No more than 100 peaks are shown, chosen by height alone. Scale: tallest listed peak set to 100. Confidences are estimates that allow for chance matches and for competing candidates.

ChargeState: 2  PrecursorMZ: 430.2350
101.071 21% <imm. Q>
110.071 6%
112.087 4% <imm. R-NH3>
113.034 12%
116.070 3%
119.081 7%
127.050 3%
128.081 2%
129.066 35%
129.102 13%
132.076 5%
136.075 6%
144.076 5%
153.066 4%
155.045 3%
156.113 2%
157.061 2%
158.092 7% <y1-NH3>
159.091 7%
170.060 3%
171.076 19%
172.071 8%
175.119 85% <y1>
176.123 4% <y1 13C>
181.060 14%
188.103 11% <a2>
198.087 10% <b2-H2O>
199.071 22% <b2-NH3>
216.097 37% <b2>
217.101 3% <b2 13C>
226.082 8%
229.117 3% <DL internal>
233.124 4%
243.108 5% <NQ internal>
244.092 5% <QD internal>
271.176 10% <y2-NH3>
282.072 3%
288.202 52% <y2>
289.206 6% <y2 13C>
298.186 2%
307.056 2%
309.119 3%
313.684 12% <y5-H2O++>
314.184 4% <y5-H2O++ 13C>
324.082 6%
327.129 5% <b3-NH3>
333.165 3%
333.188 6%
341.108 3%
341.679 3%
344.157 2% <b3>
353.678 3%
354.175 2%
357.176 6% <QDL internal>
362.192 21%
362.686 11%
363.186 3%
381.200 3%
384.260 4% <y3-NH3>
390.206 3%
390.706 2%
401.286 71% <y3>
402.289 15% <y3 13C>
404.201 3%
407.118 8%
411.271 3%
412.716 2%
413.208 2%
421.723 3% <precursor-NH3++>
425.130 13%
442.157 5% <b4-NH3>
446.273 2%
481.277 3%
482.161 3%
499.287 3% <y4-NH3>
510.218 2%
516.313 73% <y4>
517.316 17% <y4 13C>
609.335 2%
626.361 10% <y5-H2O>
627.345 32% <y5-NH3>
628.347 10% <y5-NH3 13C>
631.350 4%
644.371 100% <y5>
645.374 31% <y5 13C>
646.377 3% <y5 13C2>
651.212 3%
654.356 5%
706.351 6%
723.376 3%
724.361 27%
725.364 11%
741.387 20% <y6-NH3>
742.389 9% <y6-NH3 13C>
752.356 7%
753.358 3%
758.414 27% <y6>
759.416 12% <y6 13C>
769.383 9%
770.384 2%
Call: TNQDLLR, probability 99%
Modified residues: none
Elemental formula: C35H62N12O13
Share of listed intensity explained: 67%
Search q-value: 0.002
Observed mass: 858.455 Da

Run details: The study's record names Homo sapiens and Doryteuthis pealeii. Multi-protease digestion for abundance proteomics, phosphopeptide enrichment, and solvent-shift protein stability assays; LC-MS/MS on an Orbitrap Exploris 480. The sample was digested using trypsin. Mass spectrometer Orbitrap Exploris 480, fragmentation HCD.